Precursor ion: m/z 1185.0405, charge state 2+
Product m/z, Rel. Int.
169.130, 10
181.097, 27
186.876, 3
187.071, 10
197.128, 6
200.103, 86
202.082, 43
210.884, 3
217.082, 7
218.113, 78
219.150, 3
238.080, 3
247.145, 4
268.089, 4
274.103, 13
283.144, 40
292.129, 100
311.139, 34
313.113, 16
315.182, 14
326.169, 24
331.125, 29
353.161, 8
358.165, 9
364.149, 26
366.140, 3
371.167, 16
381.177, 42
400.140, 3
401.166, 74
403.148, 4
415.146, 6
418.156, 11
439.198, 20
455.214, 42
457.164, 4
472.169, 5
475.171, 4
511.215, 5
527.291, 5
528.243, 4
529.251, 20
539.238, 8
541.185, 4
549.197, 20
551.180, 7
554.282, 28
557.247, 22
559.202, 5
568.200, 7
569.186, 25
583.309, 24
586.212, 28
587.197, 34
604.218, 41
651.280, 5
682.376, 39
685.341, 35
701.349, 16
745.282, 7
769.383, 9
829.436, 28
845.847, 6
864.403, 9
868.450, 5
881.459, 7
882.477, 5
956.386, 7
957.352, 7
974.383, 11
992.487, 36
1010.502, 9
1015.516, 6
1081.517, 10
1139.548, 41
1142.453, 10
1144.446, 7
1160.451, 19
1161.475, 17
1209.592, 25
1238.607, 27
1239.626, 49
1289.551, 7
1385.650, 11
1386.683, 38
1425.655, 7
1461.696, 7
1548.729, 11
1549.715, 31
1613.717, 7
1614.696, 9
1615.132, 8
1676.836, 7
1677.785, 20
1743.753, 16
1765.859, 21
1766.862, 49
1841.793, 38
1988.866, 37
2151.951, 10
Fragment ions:
| m/z | ion |
|---|---|
| 200.103 | y2-H2O |
| 202.082 | b2 |
| 218.113 | y2 |
| 274.103 | ESG internal |
| 313.113 | b3-H2O |
| 326.169 | PVE internal |
| 331.125 | b3 |
| 364.149 | y3-NH3 |
| 381.177 | y3 |
| 400.140 | b4-H2O |
| 403.148 | ESGE internal |
| 418.156 | b4 |
| 439.198 | FYQ internal |
| 455.214 | PVEE internal |
| 457.164 | b5-H2O |
| 475.171 | b5 |
| 511.215 | y4-NH3 |
| 528.243 | y4 |
| 554.282 | PVEEV internal |
| 557.247 | PSWW internal |
| 586.212 | b6-H2O |
| 587.197 | b6-NH3 |
| 604.218 | b6 |
| 685.341 | PSWWK internal |
| 701.349 | PVEEVF internal |
| 956.386 | b9-H2O |
| 957.352 | b9-NH3 |
| 974.383 | b9 |
| 1081.517 | y9 |
| 1142.453 | b10-H2O |
| 1160.451 | b10 |
| 1209.592 | y10 |
| 1613.717 | b14 |
| 1765.859 | y14 |
| 1988.866 | b17 |
| 2151.951 | b18 |
Match: NSESGEPSWWKPVEEVFYQA, probability 99%
Mods: none
Monoisotopic mass: 2368.0648 Da
Mass error: +0.7 ppm
Intensity explained: 43%
Bond coverage: 12 of 19
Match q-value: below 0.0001
Protein: DUF718 domain protein (SMACR_05414, A0A8S8ZKW3)
Residues: 151-170
Taxon: Sordaria macrospora

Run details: Source species: Sordaria macrospora. Sample details: strain: R19027 (wild type); genotype: wild type; genome: PRJNA391581; material: mycelium; time: 7 days; medium: BMM liquid medium; method: trypsin digestion, pH 8. Proteolysis: trypsin.